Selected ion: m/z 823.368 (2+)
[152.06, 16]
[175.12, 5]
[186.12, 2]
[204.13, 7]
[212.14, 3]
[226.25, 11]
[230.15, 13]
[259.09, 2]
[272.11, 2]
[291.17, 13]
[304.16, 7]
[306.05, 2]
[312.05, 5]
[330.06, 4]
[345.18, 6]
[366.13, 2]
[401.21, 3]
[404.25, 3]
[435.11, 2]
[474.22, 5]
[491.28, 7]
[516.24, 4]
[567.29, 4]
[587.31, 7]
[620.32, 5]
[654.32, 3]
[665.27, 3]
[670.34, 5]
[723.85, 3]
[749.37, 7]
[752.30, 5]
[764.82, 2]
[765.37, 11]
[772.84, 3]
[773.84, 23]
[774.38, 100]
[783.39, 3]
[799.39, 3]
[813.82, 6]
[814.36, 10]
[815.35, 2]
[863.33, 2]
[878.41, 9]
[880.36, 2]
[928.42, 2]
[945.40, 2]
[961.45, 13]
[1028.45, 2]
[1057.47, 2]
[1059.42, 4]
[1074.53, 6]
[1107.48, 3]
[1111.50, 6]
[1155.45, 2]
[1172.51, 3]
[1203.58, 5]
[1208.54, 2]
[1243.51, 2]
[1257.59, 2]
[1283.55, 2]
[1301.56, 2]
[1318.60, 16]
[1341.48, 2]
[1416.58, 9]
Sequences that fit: {"TKDELT(ph)EEESLSGK": "confident"}
Modifications: phosphorylation on T6; Theoretical neutral mass: 1644.7131 Da; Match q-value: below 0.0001; Order not shown by the fragments: G13-K14
Annotation: y2-H2O at 186.12; y2 at 204.13; b2-H2O at 212.14; b2 at 230.15; int. EE at 259.09; y3 at 291.17; b3 at 345.18; y4 at 404.25; b4 at 474.22; y5 at 491.28; b5 at 587.31; y6 at 620.32; b6-H3PO4 at 670.34; y13-H3PO4^2 at 723.85; y7 at 749.37; y13^2 at 772.84; p-H3PO4^2 at 774.38; b7-H3PO4 at 799.39; p-H2O^2 at 814.36; y8 at 878.41; b8-H3PO4 at 928.42; y9-H3PO4 at 961.45; b9-H3PO4 at 1057.47; y9 at 1059.42; y10-H3PO4 at 1074.53; b9 at 1155.45; y10 at 1172.51; y11-H3PO4 at 1203.58; b11-H3PO4 at 1257.59; y11 at 1301.56; y12-H3PO4 at 1318.60; y12 at 1416.58

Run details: organism=Arabidopsis thaliana. Sample conditions: strain: Col-0; genotype: wild type; material: shoot; treatment: abscisic acid (ABA); dose: 50 µM; time: 90 min; extract: phosphopeptide enrichment (HAMMOC). For digestion, trypsin was used. Fragment spectra were generated by HCD and measured on Q Exactive.